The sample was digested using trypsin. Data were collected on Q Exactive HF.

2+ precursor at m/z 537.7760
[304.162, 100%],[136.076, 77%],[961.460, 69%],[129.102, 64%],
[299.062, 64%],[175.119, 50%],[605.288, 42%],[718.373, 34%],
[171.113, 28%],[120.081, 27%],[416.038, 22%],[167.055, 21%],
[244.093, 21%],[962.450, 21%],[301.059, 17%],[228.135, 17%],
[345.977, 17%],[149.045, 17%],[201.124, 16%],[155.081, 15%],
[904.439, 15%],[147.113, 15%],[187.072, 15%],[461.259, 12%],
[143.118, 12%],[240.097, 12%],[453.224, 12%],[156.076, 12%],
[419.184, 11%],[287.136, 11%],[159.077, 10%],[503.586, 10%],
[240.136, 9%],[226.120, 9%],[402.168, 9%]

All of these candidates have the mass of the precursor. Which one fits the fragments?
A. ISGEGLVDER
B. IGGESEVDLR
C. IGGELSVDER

IGGELSVDER, candidate C.

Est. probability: 99%
Identified fragments:
304.162	y2
961.460	y9
175.119	y1
605.288	y5
718.373	y6
171.113	b2
244.093	internal GGE
228.135	b3
201.124	internal LS
904.439	y8
187.072	internal GE
143.118	a2
419.184	y3
287.136	y2-NH3
159.077	internal GE-CO